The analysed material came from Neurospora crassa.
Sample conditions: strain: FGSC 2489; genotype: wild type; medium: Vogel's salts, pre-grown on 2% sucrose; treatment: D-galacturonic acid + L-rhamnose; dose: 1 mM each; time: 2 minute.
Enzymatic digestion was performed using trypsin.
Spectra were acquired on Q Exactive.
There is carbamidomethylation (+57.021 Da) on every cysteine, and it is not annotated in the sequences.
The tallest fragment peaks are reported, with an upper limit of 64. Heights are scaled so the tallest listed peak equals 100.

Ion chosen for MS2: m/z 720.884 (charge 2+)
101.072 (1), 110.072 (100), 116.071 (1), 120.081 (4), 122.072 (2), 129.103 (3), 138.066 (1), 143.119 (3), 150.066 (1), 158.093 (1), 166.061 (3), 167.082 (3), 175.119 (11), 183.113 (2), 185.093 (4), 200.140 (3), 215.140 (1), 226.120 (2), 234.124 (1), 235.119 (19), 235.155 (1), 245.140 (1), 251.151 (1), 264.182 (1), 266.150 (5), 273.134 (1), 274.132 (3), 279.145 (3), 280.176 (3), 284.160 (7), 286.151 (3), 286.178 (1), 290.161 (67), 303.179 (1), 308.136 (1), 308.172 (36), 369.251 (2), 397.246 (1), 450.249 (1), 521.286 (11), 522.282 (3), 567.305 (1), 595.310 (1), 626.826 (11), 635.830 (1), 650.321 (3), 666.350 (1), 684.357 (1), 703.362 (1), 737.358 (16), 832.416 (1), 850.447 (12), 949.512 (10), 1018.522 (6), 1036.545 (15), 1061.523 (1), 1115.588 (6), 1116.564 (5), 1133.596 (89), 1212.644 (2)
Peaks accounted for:
101.072	Q immonium
110.072	H immonium
120.081	F immonium
143.119	a_2
158.093	y_1-NH3
167.082	int. PS-H2O
175.119	y_1
185.093	int. PS
235.119	int. HP
251.151	int. IH
266.150	int. PSV-H2O
280.176	a_3
284.160	int. PSV
286.151	y_2-NH3
290.161	b_3-H2O
303.179	y_2
308.172	b_3
397.246	int. PSVI
450.249	y_3
521.286	y_4
567.305	y_10²⁺
626.826	y_11-H2O²⁺
635.830	y_11²⁺
650.321	y_5
737.358	y_6
850.447	y_7
949.512	y_8
1018.522	y_9-H2O
1036.545	y_9
1115.588	y_10-H2O
1116.564	y_10-NH3
1133.596	y_10
Best candidate: GIHPSVISEAFQR
Estimated confidence: 99%
Theoretical neutral mass: 1439.7521 Da
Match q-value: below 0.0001
Protein's organism: Neurospora crassa
Observed mass: 1439.753 Da